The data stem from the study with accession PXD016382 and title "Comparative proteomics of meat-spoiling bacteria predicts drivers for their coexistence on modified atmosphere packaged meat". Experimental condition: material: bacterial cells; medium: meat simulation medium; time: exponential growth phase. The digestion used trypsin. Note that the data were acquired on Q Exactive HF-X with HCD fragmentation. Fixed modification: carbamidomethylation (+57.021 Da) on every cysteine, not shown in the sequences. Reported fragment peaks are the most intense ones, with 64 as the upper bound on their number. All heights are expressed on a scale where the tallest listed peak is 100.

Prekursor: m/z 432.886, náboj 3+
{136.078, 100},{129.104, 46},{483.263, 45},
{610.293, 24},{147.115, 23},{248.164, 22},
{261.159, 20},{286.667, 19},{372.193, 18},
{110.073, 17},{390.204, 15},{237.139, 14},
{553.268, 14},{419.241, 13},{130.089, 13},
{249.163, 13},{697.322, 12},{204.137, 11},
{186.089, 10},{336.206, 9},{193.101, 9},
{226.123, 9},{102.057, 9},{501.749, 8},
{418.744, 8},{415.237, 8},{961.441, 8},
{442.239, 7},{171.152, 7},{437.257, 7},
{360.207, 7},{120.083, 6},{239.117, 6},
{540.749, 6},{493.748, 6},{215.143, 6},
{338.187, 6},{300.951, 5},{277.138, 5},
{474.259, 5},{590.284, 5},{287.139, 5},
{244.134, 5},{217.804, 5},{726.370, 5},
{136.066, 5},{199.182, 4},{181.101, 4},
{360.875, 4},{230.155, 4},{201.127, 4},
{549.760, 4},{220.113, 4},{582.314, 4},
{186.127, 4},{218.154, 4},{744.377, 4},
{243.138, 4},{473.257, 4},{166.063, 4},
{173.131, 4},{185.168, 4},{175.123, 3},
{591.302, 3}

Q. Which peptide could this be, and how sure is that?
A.
1. VVHTYSGYENK (secure)

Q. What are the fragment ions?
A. {"imm. Y": 136.078, "y1-H2O": 129.104, "y5": 610.293, "y1": 147.115, "y2": 261.159, "y3-H2O": 372.193, "imm. H": 110.073, "y3": 390.204, "internal VH": 237.139, "y4": 553.268, "b4-H2O": 419.241, "y1-NH3": 130.089, "y6": 697.322, "b3": 336.206, "imm. E": 102.057, "y8": 961.441, "a2": 171.152, "b4": 437.257, "internal HT": 239.117, "y9-H2O^2": 540.749, "internal VHT": 338.187, "y4^2": 277.138, "y10-H2O^2": 590.284, "y2-NH3": 244.134, "b7-H2O": 726.370, "b5-H2O": 582.314, "b7": 744.377}

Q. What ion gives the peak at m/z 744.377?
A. The peak at m/z 744.377 is b7: the first 7 residues (VVHTYSG), charge 1+.